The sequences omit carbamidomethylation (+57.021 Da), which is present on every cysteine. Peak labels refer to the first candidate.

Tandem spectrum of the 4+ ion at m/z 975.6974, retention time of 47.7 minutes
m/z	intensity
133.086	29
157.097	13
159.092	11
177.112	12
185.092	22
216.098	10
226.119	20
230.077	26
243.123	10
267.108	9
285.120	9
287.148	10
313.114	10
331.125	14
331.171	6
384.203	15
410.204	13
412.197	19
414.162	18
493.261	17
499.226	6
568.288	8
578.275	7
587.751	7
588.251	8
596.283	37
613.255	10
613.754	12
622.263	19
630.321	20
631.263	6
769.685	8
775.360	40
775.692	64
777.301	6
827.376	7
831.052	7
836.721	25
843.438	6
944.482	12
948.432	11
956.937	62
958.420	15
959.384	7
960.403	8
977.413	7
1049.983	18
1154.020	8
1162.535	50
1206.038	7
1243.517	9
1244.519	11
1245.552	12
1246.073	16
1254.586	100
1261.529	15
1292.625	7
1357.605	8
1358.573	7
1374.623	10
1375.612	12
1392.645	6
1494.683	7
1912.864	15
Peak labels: 157.097 int. PS-CO, 159.092 Imm-W, 185.092 int. PS, 216.098 int. NT, 226.119 int. PGA, 230.077 b2, 313.114 b3-H2O, 331.125 b3, 410.204 int. PSPGA, 412.197 int. PGAW, 414.162 b4-H2O, 493.261 y5, 596.283 int. PSPGAW, 630.321 y6, 775.360 y22 3+, 775.692 y22 3+ isotope, 777.301 b8, 836.721 y24 3+, 843.438 y8, 944.482 y9, 948.432 y18-NH3 2+, 956.937 y18 2+, 977.413 b10, 1049.983 y19 2+, 1154.020 y22-NH3 2+, 1162.535 y22 2+, 1206.038 y23 2+, 1246.073 y24-NH3 2+, 1254.586 y24 2+, 1261.529 b13-H2O, 1292.625 y12, 1374.623 b14-H2O, 1375.612 b14-NH3, 1494.683 y14, 1912.864 y18
Top hit: DNTTGSNSSLNTSLPSPGAWPYSASDNSFTNVHSTSAK
How sure: 90%
Elemental formula: C164H247N47O64 | Error: +2.2 ppm | Share of listed intensity explained: 72% | Cleavages seen: 15 of 37 | Protein's organism: Homo sapiens

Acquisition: organism=Homo sapiens. Sample details: strain: HEK293T; medium: DMEM with 10% fetal calf serum and 2 mM glutamine; method: Q Exactive, HCD, label-free. The enzyme used for digestion was trypsin. The method of fragmentation was HCD.